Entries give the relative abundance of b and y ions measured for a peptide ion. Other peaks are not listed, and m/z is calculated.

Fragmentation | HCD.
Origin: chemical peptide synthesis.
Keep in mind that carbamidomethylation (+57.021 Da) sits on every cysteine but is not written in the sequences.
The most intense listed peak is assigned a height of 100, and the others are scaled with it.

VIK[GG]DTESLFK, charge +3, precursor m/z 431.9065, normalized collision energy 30
peak 147.1128 58 (y1)
peak 204.1363 2 (y3^2+)
peak 213.1598 32 (b2)
peak 228.1525 4 (b3^2+)
peak 247.6523 4 (y4^2+)
peak 294.1812 100 (y2)
peak 336.1898 2 (b5^2+)
peak 407.2653 20 (y3)
peak 455.2976 4 (b3)
peak 494.2973 95 (y4)
peak 541.2798 42 (y8^2+)
peak 597.8219 22 (y9^2+)
peak 623.3399 38 (y5)
peak 671.3723 5 (b5)
peak 724.3876 40 (y6)
peak 839.4146 61 (y7)
peak 887.4469 3 (b7)
peak 1081.5524 4 (y8)

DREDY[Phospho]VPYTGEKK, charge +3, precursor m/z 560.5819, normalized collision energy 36
peak 147.1128 5 (y1)
peak 272.1353 4 (b2)
peak 275.2078 16 (y2)
peak 380.1209 5 (b5^2+)
peak 401.1779 6 (b3)
peak 404.2504 2 (y3)
peak 411.7214 17 (y7^2+)
peak 461.2718 13 (y4)
peak 516.2049 69 (b4)
peak 562.3195 43 (y5)
peak 725.3828 26 (y6)
peak 759.2345 100 (b5)
peak 822.4356 46 (y7)
peak 858.3029 54 (b6)

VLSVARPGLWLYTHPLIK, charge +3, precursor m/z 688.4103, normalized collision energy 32
peak 147.1128 18 (y1)
peak 187.1441 3 (y3^2+)
peak 213.1598 46 (b2)
peak 260.1969 18 (y2)
peak 300.1918 15 (b3)
peak 304.2000 1 (y5^2+)
peak 373.2809 5 (y3)
peak 436.2554 4 (y7^2+)
peak 470.3337 85 (y4)
peak 492.7975 2 (y8^2+)
peak 540.3217 2 (b10^2+)
peak 596.8637 3 (b11^2+)
peak 607.3926 9 (y5)
peak 626.3984 3 (b6)
peak 670.8899 1 (y11^2+)
peak 678.3953 3 (b12^2+)
peak 708.4403 17 (y6)
peak 719.4163 2 (y12^2+)
peak 780.4727 2 (b8)
peak 797.4487 15 (b14^2+)
peak 832.9854 33 (y14^2+)
peak 871.5036 30 (y7)
peak 882.5196 13 (y15^2+)
peak 893.5567 15 (b9)
peak 926.0356 100 (y16^2+)
peak 959.0591 2 (b17^2+)
peak 982.5776 22 (y17^2+)
peak 984.5877 11 (y8)
peak 1079.6360 13 (b10)
peak 1170.6670 3 (y9)
peak 1192.7201 5 (b11)
peak 1355.7834 2 (b12)
peak 1437.8253 3 (y12)
peak 1456.8311 1 (b13)

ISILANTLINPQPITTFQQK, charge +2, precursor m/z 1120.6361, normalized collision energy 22
peak 275.1714 8 (y2)
peak 550.2984 12 (y4)
peak 651.3461 14 (y5)
peak 713.4192 8 (b7)
peak 752.3937 23 (y6)
peak 826.5033 17 (b8)
peak 939.5873 24 (b9)
peak 962.5306 42 (y8)
peak 1053.6302 20 (b10)
peak 1187.6418 100 (y10)
peak 1278.7416 16 (b12)
peak 1301.6848 91 (y11)
peak 1414.7689 37 (y12)
peak 1488.8784 9 (b14)
peak 1527.8529 10 (y13)

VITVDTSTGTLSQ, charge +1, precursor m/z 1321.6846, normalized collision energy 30
peak 147.0764 16 (y1)
peak 213.1598 57 (b2)
peak 234.1084 65 (y2)
peak 314.2074 100 (b3)
peak 347.1925 14 (y3)
peak 505.2617 18 (y5)
peak 528.3028 59 (b5)
peak 606.3093 46 (y6)
peak 629.3505 53 (b6)
peak 693.3414 29 (y7)
peak 716.3825 17 (b7)
peak 794.3890 35 (y8)
peak 975.4993 26 (b10)

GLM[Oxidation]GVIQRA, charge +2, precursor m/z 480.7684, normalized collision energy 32
peak 171.1128 19 (b2)
peak 244.1530 2 (y4^2+)
peak 246.1561 8 (y2)
peak 318.1482 7 (b3)
peak 374.2146 22 (y3)
peak 375.1697 4 (b4)
peak 395.7156 13 (y7^2+)
peak 474.2381 3 (b5)
peak 487.2987 70 (y4)
peak 586.3671 16 (y5)
peak 643.3886 100 (y6)
peak 790.4240 30 (y7)

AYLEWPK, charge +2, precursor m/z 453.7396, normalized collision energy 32
peak 147.1128 11 (y1)
peak 235.1077 24 (b2)
peak 244.1656 100 (y2)
peak 336.6894 1 (y5^2+)
peak 348.1918 1 (b3)
peak 418.2211 2 (y6^2+)
peak 430.2449 35 (y3)
peak 559.2875 21 (y4)
peak 672.3715 64 (y5)
peak 835.4349 7 (y6)

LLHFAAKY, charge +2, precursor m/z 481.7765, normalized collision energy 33
peak 182.0812 100 (y1)
peak 227.1754 8 (b2)
peak 310.1761 39 (y2)
peak 364.2343 67 (b3)
peak 368.6925 82 (y6^2+)
peak 381.2133 10 (y3)
peak 425.2345 15 (y7^2+)
peak 452.2504 17 (y4)
peak 511.3027 17 (b4)
peak 582.3398 21 (b5)
peak 599.3188 41 (y5)
peak 653.3770 24 (b6)
peak 736.3777 37 (y6)
peak 849.4617 3 (y7)

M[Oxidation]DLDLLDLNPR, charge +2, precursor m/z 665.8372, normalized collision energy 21
peak 175.1190 3 (y1)
peak 263.0696 56 (b2)
peak 272.1717 62 (y2)
peak 376.1537 66 (b3)
peak 386.2146 47 (y3)
peak 491.1806 57 (b4)
peak 499.2987 31 (y4)
peak 534.8060 2 (y9^2+)
peak 604.2647 52 (b5)
peak 614.3256 100 (y5)
peak 717.3488 35 (b6)
peak 727.4097 98 (y6)
peak 832.3757 19 (b7)
peak 840.4938 47 (y7)
peak 945.4598 15 (b8)
peak 955.5208 86 (y8)
peak 1059.5027 20 (b9)
peak 1068.6047 30 (y9)
peak 1183.6317 6 (y10)

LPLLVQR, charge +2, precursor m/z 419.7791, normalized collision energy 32
peak 175.1190 11 (y1)
peak 211.1441 36 (b2)
peak 303.1775 7 (y2)
peak 324.2282 11 (b3)
peak 363.2371 54 (y6^2+)
peak 402.2459 31 (y3)
peak 515.3300 100 (y4)
peak 628.4141 94 (y5)
peak 725.4669 46 (y6)

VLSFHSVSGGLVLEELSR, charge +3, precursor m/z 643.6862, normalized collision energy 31
peak 175.1190 11 (y1)
peak 213.1598 12 (b2)
peak 262.1510 9 (y2)
peak 373.7058 5 (y6^2+)
peak 375.2350 15 (y3)
peak 486.2509 4 (b10^2+)
peak 504.2776 40 (y4)
peak 542.7929 6 (b11^2+)
peak 584.3191 5 (b5)
peak 592.3271 2 (b12^2+)
peak 633.3203 77 (y5)
peak 671.3511 7 (b6)
peak 741.8992 1 (y14^2+)
peak 746.4043 100 (y6)
peak 770.4196 7 (b7)
peak 845.4727 26 (y7)
peak 857.4516 3 (b8)
peak 858.9494 2 (y16^2+)
peak 914.4730 5 (b9)
peak 915.4915 4 (y17^2+)
peak 971.4945 44 (b10)
peak 1072.5997 3 (y10)
peak 1084.5786 48 (b11)
peak 1159.6317 4 (y11)
peak 1183.6470 14 (b12)

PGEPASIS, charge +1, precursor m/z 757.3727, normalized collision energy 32
peak 155.0815 19 (b2)
peak 284.1241 100 (b3)
peak 381.1768 23 (b4)
peak 452.2140 39 (b5)
peak 474.2558 95 (y5)
peak 539.2460 42 (b6)
peak 652.3301 20 (b7)

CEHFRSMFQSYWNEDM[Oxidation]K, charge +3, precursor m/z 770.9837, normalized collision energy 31
peak 147.1128 33 (y1)
peak 290.0805 19 (b2)
peak 294.1482 83 (y2)
peak 365.6581 6 (b5^2+)
peak 409.1751 57 (y3)
peak 419.6736 4 (y6^2+)
peak 474.6944 39 (b7^2+)
peak 538.2177 14 (y4)
peak 548.2286 57 (b8^2+)
peak 612.2579 100 (b9^2+)
peak 652.2607 46 (y5)
peak 655.7739 80 (b10^2+)
peak 730.3090 7 (b5)
peak 737.3055 17 (b11^2+)
peak 817.3410 14 (b6)
peak 830.3452 14 (b12^2+)
peak 838.3400 61 (y6)
peak 869.3716 7 (y13^2+)
peak 887.3666 12 (b13^2+)
peak 942.9058 24 (y14^2+)
peak 948.3815 41 (b7)
peak 951.8879 11 (b14^2+)
peak 1001.4033 36 (y7)
peak 1009.4014 31 (b15^2+)
peak 1011.4353 22 (y15^2+)
peak 1088.4353 40 (y8)
peak 1095.4498 46 (b8)
peak 1223.5084 18 (b9)
peak 1310.5405 6 (b10)
peak 1473.6038 6 (b11)